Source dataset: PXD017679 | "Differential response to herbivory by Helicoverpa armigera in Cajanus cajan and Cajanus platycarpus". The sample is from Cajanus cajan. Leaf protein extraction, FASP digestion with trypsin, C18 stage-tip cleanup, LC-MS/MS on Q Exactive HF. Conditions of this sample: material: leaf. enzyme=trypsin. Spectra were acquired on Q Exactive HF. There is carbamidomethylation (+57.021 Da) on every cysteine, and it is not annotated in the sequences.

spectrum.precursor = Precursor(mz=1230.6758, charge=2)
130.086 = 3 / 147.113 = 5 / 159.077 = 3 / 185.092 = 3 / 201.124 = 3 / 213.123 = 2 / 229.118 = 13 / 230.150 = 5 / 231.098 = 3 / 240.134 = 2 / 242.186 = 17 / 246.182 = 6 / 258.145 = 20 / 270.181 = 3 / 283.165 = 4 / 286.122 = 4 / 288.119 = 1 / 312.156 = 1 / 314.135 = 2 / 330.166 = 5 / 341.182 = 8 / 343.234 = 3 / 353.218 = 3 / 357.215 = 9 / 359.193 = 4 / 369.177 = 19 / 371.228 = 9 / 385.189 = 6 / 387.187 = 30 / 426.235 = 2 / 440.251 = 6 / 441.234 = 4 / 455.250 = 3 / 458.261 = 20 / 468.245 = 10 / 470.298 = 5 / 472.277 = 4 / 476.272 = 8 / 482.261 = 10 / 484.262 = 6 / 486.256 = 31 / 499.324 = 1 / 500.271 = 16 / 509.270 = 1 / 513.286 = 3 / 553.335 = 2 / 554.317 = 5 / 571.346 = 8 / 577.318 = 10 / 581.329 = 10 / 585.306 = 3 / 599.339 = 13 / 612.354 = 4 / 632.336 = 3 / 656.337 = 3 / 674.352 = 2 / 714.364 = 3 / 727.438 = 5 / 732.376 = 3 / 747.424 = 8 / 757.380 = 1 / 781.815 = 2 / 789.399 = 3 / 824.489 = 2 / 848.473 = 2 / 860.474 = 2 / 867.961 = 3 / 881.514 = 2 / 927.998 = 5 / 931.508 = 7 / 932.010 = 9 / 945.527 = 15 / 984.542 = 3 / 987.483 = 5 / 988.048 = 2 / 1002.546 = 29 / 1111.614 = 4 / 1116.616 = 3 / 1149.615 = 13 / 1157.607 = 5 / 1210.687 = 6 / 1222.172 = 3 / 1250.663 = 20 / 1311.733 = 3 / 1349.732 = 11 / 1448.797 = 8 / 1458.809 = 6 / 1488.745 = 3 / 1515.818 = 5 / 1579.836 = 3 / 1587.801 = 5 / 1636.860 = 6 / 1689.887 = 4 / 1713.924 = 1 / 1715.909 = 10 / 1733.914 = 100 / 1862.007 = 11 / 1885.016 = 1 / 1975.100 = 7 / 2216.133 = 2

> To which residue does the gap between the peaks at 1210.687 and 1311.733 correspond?
Gap 101.046: threonine (T), residue mass 101.048.

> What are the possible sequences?
VETGVLKPGMVVTFGPTGLTTEVK
Confidence: almost certain

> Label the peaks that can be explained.
147.113 (y1 +K) | 246.182 (y2 +V) | 476.272 (y4 +TE) | 577.318 (y5 +T) | 747.424 (y7 +GL) | 848.473 (y8 +T) | 945.527 (y9 +P) | 1002.546 (y10 +G) | 1149.615 (y11 +F) | 1250.663 (y12 +T) | 1349.732 (y13 +V) | 1448.797 (y14 +V) | 1579.836 (y15 +M) | 1636.860 (y16 +G) | 1733.914 (y17 +P) | 1862.007 (y18 +K) | 931.508 (y18^2+) | 1975.100 (y19 +L) | 988.048 (y19^2+) | 1116.616 (y22^2+ +TGV) | 229.118 (b2 +VE) | 330.166 (b3 +T) | 387.187 (b4 +G) | 486.256 (b5 +V) | 599.339 (b6 +L) | 727.438 (b7 +K) | 824.489 (b8 +P) | 881.514 (b9 +G) | 1111.614 (b11 +MV) | 1210.687 (b12 +V) | 1311.733 (b13 +T) | 1458.809 (b14 +F) | 1515.818 (b15 +G) | 1713.924 (b17 +PT) | 130.086 (y1-17) | 357.215 (y3-18) | 458.261 (y4-18) | 984.542 (y10-18) | 1715.909 (y17-18) | 312.156 (b3-18) | 369.177 (b4-18) | 468.245 (b5-18) | 581.329 (b6-18) | 201.124 (a2) | 359.193 (a4) | 571.346 (a6) | 159.077 (TG internal) | 231.098 (ET internal) | 240.134 (TGV-18 internal) | 242.186 (LK internal) | 258.145 (TGV internal) | 270.181 (GVL internal) | 286.122 (PGM internal) | 288.119 (ETG internal) | 371.228 (TGVL internal) | 385.189 (PGMV internal) | 484.262 (PGMVV internal) | 585.306 (PGMVVT internal) | 932.010 (y18^2+ 13C)

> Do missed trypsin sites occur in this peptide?
Missed sites: 0.

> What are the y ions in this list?
y1, y2, y4, y5, y7, y8, y9, y10, y11, y12, y13, y14, y15, y16, y17, y18, y19 and y22.

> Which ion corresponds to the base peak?
Identity of m/z 1733.914: y17 - the last 17 residues (PGMVVTFGPTGLTTEVK), charge 1+.

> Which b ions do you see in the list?
b2, b3, b4, b5, b6, b7, b8, b9, b11, b12, b13, b14, b15 and b17.